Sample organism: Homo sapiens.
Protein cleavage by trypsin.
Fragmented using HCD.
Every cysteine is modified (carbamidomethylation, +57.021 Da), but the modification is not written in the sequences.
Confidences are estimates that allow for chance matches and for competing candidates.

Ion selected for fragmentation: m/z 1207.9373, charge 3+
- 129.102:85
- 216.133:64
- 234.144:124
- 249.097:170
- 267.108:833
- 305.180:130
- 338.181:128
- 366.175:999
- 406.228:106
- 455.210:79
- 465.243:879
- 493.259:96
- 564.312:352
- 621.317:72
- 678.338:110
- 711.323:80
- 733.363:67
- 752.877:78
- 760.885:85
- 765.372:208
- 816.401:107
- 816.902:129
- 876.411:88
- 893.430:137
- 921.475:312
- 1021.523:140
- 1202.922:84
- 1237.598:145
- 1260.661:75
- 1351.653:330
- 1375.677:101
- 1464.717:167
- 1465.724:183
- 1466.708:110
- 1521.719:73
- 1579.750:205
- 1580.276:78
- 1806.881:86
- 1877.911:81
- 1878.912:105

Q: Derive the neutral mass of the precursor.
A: Neutral mass: 3620.790 Da; formula: (m/z − 1.00728) × 3.

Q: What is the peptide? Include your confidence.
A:
  [Acetyl]-SHVVVKNDPELDQQLANLDLNSEKQSGGASTASK | high, 99%

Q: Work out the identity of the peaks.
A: 129.102 [y(1)-H2O] | 216.133 [y(2)-H2O] | 234.144 [y(2)] | 249.097 [b(2)-H2O] | 267.108 [b(2)] | 305.180 [y(3)] | 338.181 [a(3)] | 366.175 [b(3)] | 406.228 [y(4)] | 455.210 [internal DPEL] | 465.243 [b(4)] | 493.259 [y(5)] | 564.312 [b(5)] | 621.317 [y(7)] | 678.338 [y(8)] | 711.323 [internal PELDQQ] | 765.372 [y(9)] | 816.401 [b(14)^2] | 816.902 [b(14)^2 M+1] | 893.430 [y(10)] | 921.475 [b(8)] | 1021.523 [y(11)] | 1237.598 [y(13)] | 1260.661 [b(11)] | 1375.677 [b(12)] | 1464.717 [y(15)] | 1465.724 [y(15) M+1] | 1579.750 [y(16)] | 1806.881 [y(18)] | 1877.911 [y(19)] | 1878.912 [y(19) M+1]